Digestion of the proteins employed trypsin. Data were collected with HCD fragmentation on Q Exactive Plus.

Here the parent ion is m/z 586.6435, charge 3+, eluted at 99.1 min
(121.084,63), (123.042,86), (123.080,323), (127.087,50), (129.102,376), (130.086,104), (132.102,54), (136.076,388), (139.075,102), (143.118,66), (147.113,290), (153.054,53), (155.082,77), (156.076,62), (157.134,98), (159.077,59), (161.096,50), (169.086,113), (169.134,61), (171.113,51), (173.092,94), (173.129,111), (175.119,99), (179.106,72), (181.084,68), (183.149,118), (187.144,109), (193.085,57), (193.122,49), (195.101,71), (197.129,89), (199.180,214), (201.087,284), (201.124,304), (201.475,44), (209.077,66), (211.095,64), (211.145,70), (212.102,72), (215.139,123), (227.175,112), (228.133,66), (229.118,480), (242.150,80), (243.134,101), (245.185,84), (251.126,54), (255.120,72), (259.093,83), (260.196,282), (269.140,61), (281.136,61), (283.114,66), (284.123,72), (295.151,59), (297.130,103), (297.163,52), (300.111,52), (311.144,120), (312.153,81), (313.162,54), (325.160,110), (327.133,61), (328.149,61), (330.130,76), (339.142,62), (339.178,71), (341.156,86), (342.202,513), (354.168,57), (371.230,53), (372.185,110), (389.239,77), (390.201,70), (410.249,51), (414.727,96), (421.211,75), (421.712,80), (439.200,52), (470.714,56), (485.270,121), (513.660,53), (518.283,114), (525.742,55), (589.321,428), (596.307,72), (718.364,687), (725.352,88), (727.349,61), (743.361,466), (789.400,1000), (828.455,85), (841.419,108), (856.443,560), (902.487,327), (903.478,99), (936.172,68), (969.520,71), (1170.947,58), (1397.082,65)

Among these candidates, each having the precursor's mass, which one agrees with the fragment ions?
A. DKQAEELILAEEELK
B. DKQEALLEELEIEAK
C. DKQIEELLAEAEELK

Candidate C.

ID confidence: very high, 99%
Peak identities:
| m/z | ion |
|---|---|
| 147.113 | y1 |
| 260.196 | y2 |
| 389.239 | y3 |
| 518.283 | y4 |
| 589.321 | y5 |
| 718.364 | y6 |
| 789.400 | y7 |
| 902.487 | y8 |
| 372.185 | b3 |
| 485.270 | b4 |
| 743.361 | b6 |
| 856.443 | b7 |
| 969.520 | b8 |
| 129.102 | y1-H2O |
| 130.086 | y1-NH3 |
| 371.230 | y3-H2O |
| 596.307 | b5-H2O |
| 725.352 | b6-H2O |
| 330.130 | int. EAE |